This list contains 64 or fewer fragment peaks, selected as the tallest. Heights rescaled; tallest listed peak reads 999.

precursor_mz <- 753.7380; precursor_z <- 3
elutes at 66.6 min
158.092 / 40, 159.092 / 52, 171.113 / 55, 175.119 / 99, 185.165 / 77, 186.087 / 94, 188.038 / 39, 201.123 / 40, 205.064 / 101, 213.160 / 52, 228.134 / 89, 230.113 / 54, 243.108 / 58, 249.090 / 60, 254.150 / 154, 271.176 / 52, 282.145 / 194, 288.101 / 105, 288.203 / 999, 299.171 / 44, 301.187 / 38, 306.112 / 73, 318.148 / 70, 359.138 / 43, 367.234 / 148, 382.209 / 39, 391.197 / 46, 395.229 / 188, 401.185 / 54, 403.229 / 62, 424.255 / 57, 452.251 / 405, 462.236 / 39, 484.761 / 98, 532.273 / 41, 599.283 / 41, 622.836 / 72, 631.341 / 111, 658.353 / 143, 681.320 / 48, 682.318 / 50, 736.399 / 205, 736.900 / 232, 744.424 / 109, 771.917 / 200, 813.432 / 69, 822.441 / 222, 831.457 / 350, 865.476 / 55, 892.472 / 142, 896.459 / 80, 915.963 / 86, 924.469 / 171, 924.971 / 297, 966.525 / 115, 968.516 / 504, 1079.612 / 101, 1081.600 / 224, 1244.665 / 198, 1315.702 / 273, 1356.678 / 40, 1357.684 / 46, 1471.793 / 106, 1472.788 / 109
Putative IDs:
* QAVLGM[+15.9949]TAGVAYIHSLVEDLR (confidence 90%)
Modifications: oxidation on M6; Chemical formula: C99H163N27O31S; Calculated monoisotopic mass: 2258.1729 Da; Bonds covered: 16 of 20; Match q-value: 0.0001; From protein: Uncharacterized protein (COPRO5265_1216, B5Y9S5); Protein's organism: Coprothermobacter proteolyticus; Observed mass: 2258.192 Da; Order not fixed by the main ion series: Q1-V3, G5-M6, G9-V10
Interpreted peaks: y1-NH3 at 158.092, internal AV at 171.113, y1 at 175.119, internal VL-CO at 185.165, internal SL at 201.123, internal GM[+15.9949] at 205.064, internal VL at 213.160, internal AGV at 228.134, internal TAG at 230.113, internal M[+15.9949]T at 249.090, a3 at 271.176, b3-NH3 at 282.145, internal GM[+15.9949]T-H2O at 288.101, y2 at 288.203, b3 at 299.171, internal GM[+15.9949]T at 306.112, internal LGM[+15.9949] at 318.148, internal GVAY at 391.197, b4-NH3 at 395.229, y3 at 403.229, b5-NH3 at 452.251, y8^2 at 484.761, y4 at 532.273, b6-NH3 at 599.283, y10^2 at 622.836, y5 at 631.341, y11^2 at 658.353, y13^2 at 736.399, y13^2 iso1 at 736.900, y6 at 744.424, y14^2 at 771.917, y15^2 at 822.441, y7 at 831.457, y17-CH4SO^2 at 892.472, y17-NH3^2 at 915.963, y17^2 at 924.469, y17^2 iso1 at 924.971, y8 at 968.516, y9 at 1081.600, y10 at 1244.665, y11 at 1315.702, y13 at 1471.793, y13 iso1 at 1472.788

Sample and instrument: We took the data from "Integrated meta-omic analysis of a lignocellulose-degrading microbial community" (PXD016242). Conditions of this sample: organism: SEM1b microbial consortium (Ruminiclostridium thermocellum, Coprothermobacter proteolyticus, Methanothermobacter thermautotrophicus and others); material: cells from culture; medium: spruce cellulose medium; time: 23 h. Digestion of the proteins employed trypsin. Fragmentation: HCD; instrument: Q Exactive.